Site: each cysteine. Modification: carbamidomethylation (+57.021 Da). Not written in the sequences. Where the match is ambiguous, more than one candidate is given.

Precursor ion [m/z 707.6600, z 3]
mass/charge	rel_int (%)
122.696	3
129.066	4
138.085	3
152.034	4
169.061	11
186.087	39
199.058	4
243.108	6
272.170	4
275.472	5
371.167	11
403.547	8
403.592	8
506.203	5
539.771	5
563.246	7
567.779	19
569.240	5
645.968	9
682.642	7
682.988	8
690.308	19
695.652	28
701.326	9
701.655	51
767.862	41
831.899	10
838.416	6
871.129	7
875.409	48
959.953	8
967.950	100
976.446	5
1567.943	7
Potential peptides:
#1 GQGQSQGQSQGPGSGDTYRPK via the M+1 peak, strong, 90%
Molecular formula: C85H134N30O34; Monoisotopic mass: 2118.9679 Da; Bonds covered: 6 of 20; From protein: C-Jun-amino-terminal kinase-interacting protein 1 (MAPK8IP1, Q9UQF2); Species: Homo sapiens; Measured neutral mass: 2119.958 Da (M+1 peak)
Ion assignments:
169.061  b2-NH3
186.087  b2
243.108  b3
371.167  b4
567.779  y11++
701.326  precursor-H2O+++
701.655  precursor-NH3+++
767.862  y15++
831.899  y16++
875.409  y17++
967.950  y19++

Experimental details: Sample from Homo sapiens. Digested with trypsin. Spectra were acquired by HCD fragmentation.